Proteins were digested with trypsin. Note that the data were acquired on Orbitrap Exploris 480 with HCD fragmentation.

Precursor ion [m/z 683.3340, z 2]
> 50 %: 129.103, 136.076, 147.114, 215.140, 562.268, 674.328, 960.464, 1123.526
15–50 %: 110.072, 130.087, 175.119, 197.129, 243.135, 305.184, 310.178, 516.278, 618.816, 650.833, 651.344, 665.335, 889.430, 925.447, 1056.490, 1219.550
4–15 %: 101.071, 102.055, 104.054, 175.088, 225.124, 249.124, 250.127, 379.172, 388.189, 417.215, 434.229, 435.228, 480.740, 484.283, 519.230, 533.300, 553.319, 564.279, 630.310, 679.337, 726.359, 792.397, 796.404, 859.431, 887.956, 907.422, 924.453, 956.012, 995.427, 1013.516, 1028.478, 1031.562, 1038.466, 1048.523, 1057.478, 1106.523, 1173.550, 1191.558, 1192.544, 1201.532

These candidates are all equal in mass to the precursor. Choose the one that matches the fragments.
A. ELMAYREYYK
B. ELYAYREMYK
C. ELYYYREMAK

B, i.e. ELYAYREMYK. Match counts for b and y ions: 8 for A, 14 for B and 8 for C.

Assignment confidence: 99%
Marked peaks:
147.11  y_1+
310.18  y_2+
726.36  y_5+
889.43  y_6+
960.46  y_7+
480.74  y_7++
1123.53  y_8+
562.27  y_8++
618.82  y_9++
243.14  b_2+
796.40  b_6+
925.45  b_7+
1056.49  b_8+
1219.55  b_9+
129.10  y_1-H2O+
130.09  y_1-NH3+
225.12  b_2-H2O+
388.19  b_3-H2O+
1038.47  b_8-H2O+
1201.53  b_9-H2O+
102.06  a_1+
215.14  a_2+
1191.56  a_9+
674.33  p-H2O++
104.05  imm M
136.08  imm Y